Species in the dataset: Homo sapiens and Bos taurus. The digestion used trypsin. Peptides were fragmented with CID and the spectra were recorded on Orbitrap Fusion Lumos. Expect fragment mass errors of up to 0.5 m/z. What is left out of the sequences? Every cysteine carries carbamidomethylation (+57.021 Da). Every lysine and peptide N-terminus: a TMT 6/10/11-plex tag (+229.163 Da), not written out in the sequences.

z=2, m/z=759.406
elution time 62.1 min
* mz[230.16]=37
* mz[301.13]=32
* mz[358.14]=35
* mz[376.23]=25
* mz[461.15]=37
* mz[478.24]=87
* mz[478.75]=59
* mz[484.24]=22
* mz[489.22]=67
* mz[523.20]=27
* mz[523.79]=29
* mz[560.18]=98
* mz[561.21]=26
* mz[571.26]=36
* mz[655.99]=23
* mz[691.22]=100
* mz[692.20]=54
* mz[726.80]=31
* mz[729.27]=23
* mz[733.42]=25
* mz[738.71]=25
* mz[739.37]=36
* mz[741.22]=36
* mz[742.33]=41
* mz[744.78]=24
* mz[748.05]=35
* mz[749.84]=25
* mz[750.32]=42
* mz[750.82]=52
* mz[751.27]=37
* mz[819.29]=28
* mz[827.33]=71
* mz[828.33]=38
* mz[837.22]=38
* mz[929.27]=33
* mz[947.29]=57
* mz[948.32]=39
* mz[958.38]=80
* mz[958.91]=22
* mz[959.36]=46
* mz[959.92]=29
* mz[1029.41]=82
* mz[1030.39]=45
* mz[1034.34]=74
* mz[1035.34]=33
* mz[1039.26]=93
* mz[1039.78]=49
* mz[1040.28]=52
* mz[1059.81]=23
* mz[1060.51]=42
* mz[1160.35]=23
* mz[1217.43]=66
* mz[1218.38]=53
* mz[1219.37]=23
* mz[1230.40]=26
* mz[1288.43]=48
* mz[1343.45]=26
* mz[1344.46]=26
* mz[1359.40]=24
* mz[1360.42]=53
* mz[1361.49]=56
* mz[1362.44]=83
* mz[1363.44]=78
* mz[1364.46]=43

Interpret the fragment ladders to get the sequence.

The precursor, m/z 759.406 with charge state 2+, has neutral mass 1516.797 Da.

For the y series, read from the C-terminus and start from water plus a proton (19.018):
y ion 484.24: +465.22 = a gap of unknown composition
y ion 571.26: +87.02 = S
y ion 827.33: +256.07 = a mass that would fit Q + Q
y ion 958.38: +131.05 = M
y ion 1029.41: +71.03 = A
y ion 1160.35: +130.94 = M
y ion 1217.43: +57.08 = G
From the final y ion to the full peptide (MH+): 300.37 = A with the terminal +229.16

Take a proton (1.007) as the start and read the b series from the N-terminus:
b1 301.13: +300.12 = A with the terminal +229.16
b2 358.14: +57.01 = G
b3 489.22: +131.08 = M
b4 560.18: +70.96 = A
b5 691.22: +131.04 = M
b ion 819.29: +128.07 = a gap consistent with Q, or A + G
b ion 947.29: +128.00 = Q
b ion 1034.34: +87.05 = S
b ion 1230.40: +196.06 = a gap consistent with P + V
b ion 1343.45: +113.05 = L/I
From: last b ion; to: whole peptide (MH+ - H2O); difference: 156.34 = R

Reading, N- to C-terminus: AGMAM<128.07>QS<196.06>LR (unresolved stretches are given as masses). L is written for L/I.

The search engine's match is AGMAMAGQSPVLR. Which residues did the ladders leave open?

128.07: AG, 128.059 by calculation
196.06: PV, 196.121 by calculation
The peptide's calculated mass is 1516.806 Da.

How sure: 0.99
Marked peaks: y(4) (484.24), y(5) (571.26), y(8) (827.33), y(9) (958.38), y(10) (1029.41), y(11) (1160.35), y(12) (1217.43), b(1) (301.13), b(2) (358.14), b(3) (489.22), b(4) (560.18), b(5) (691.22), b(7) (819.29), b(8) (947.29), b(9) (1034.34), b(11) (1230.40), b(12) (1343.45), a(3) (461.15), prec-H2O²⁺ (750.32), b(4) M+1 (561.21), b(5) M+1 (692.20), y(8) M+1 (828.33), b(8) M+1 (948.32), y(10) M+1 (1030.39), b(9) M+1 (1035.34), y(12) M+1 (1218.38), b(12) M+1 (1344.46)